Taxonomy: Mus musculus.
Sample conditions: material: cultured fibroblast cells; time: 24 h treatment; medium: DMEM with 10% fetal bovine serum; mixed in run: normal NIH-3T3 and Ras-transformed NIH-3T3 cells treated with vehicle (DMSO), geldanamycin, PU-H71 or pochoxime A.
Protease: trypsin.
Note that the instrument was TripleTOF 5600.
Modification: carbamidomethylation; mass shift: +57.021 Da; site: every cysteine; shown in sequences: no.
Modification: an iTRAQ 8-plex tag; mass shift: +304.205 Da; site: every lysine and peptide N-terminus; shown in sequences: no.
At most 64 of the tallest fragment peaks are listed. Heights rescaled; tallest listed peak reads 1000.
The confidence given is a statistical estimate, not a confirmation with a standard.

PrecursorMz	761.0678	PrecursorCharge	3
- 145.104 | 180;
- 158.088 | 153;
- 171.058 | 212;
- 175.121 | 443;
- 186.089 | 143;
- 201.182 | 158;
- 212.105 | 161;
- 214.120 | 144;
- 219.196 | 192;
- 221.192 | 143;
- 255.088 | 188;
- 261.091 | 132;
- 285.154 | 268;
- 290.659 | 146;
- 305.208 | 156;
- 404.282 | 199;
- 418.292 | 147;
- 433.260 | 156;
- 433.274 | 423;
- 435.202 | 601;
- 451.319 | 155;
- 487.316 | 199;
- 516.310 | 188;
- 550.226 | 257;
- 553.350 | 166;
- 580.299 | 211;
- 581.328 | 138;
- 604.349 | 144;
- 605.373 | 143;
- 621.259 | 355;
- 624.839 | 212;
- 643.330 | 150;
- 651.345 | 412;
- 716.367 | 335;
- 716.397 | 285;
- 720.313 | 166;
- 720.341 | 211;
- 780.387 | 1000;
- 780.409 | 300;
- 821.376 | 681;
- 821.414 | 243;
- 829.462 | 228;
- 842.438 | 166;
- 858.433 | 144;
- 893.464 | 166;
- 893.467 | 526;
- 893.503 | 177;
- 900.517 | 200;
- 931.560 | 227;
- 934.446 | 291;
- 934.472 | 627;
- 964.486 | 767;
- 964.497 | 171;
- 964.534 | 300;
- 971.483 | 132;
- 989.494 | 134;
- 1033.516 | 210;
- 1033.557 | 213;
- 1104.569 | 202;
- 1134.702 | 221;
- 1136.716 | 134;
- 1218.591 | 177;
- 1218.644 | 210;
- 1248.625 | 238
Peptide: QM[Oxidation]AEIAVNAVLTVADMER (0.99)
Modifications: oxidation on M2; Elemental formula: C89[13C]7H165N26[15N]O32S2; Monoisotopic mass: 2280.1761 Da; Precursor error: +2.4 ppm; Matched intensity: 47%; Backbone bonds with an ion: 16 of 17; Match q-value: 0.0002; Source protein: T-complex protein 1 subunit epsilon (Cct5, P80316); Neutral mass: 2280.182 Da
Labelled peaks: y1 = 175.12; int. NA = 186.09; int. VN = 214.12; int. ME = 261.09; int. AVN = 285.15; b1 = 433.27; y3 = 435.20; b2-CH4SO = 516.31; y4 = 550.23; b2 = 580.30; y5 = 621.26; b3 = 651.35; y6 = 720.34; b4 = 780.39; y7 = 821.38; y16-H2O(2+) = 842.44; b5 = 893.47; y8 = 934.47; b6 = 964.50; y9 = 1033.52; y10 = 1104.57; y11 = 1218.59